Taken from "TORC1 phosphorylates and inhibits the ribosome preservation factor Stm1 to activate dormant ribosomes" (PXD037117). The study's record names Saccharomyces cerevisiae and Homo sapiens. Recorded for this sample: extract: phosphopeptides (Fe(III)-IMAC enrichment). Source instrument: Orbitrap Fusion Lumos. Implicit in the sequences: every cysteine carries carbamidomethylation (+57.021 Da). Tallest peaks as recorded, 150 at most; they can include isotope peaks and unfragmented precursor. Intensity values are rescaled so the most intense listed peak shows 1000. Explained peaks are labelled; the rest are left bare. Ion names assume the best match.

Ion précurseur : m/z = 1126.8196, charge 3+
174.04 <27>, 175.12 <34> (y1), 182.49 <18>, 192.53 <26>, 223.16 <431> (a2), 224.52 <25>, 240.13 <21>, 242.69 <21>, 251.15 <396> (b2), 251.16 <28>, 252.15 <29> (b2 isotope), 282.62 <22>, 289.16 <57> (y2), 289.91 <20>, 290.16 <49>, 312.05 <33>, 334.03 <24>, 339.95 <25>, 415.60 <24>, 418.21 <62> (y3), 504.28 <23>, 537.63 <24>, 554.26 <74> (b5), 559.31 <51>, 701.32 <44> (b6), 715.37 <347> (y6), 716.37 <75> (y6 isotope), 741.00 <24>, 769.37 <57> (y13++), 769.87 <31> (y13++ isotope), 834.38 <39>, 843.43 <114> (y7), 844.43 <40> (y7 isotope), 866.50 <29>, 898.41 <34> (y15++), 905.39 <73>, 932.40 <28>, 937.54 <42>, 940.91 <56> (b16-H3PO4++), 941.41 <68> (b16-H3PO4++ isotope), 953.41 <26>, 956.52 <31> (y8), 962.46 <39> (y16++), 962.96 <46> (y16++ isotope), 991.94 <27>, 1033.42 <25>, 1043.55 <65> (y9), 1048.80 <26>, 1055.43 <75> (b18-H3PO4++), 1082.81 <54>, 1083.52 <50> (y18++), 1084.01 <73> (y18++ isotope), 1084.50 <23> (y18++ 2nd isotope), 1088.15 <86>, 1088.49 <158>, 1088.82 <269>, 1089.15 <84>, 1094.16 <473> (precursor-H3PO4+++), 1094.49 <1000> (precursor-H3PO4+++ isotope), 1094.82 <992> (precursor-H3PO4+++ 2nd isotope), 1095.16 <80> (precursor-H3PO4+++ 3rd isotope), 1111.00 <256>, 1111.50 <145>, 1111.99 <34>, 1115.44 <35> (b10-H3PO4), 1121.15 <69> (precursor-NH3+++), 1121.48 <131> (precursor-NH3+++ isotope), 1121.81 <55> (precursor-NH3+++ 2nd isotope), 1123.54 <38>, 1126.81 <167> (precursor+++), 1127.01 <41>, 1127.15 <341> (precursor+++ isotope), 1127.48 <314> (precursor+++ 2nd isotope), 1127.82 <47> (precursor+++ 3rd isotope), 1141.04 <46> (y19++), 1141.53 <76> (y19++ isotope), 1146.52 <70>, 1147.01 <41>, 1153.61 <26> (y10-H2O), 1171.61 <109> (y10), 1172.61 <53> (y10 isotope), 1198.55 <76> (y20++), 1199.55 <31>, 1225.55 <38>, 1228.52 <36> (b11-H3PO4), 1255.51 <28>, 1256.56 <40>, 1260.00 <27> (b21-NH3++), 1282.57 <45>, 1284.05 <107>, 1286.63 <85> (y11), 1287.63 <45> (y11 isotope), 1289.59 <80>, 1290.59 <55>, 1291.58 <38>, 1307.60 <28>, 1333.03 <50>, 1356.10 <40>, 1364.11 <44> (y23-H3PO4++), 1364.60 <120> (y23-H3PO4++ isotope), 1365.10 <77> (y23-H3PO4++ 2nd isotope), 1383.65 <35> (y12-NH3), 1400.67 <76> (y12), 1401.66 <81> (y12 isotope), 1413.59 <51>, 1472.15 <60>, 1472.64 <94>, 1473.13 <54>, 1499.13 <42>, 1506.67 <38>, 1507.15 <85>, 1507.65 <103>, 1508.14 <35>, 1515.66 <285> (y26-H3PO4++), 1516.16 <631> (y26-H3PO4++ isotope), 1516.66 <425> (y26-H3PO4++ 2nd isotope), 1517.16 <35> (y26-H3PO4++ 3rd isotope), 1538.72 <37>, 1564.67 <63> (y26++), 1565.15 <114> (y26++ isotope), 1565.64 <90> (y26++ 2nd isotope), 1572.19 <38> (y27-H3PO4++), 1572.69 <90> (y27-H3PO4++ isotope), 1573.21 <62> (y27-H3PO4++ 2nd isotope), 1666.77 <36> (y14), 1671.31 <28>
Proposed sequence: HISTDFS(+79.97)DDDLEKEEHNDQSLQPTVENR
Chance of being right: 0.98
Modifications: phosphorylation on S7
Calculated monoisotopic mass: 3377.4321 Da
Matched intensity: 73%
Bonds covered: 20 of 27
Precursor neutral mass: 3377.437 Da